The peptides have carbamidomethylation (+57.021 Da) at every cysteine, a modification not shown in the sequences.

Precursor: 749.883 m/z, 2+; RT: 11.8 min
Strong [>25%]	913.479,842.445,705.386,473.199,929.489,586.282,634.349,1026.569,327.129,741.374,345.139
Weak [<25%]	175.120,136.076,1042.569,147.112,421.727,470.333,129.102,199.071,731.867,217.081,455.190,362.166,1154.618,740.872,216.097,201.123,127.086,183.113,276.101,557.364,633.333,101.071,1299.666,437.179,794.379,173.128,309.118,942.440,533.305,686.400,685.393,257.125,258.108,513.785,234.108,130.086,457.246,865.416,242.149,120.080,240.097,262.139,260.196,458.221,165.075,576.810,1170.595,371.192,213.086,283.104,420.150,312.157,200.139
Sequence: [Formyl]-STQQLAHATSSLAR
Confidence in the match: more likely than not
Lower-ranked matches: S[Formyl]TQQLAHATSSLAR - less likely
Taxon: Dictyostelium discoideum
Peak annotations (first sequence): immonium Q = 101.071, SL-CO internal = 173.128, y1 = 175.120, SL-H2O internal = 183.113, b2-H2O = 199.071, SL internal = 201.123, b2 = 217.081, QL internal = 242.149, QQ internal = 257.125, b3-H2O = 327.129, b3 = 345.139, y8^2+ = 421.727, b4-H2O = 455.190, y9^2+ = 457.246, b4 = 473.199, y10^2+ = 513.785, y5 = 533.305, b5 = 586.282, y12-NH3^2+ = 633.333, y6 = 634.349, y7 = 705.386, precursor-H2O^2+ = 740.872, precursor-NH3^2+ = 741.374, b7 = 794.379, y8 = 842.445, b8 = 865.416, y9 = 913.479, y10 = 1026.569, y11 = 1154.618

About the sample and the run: The study covers Dictyostelium discoideum and Salmonella enterica subsp. enterica serovar Typhimurium str. 14028S. Experimental condition: fraction: gel slice 2. Protease: trypsin. Measured on Q Exactive (HCD).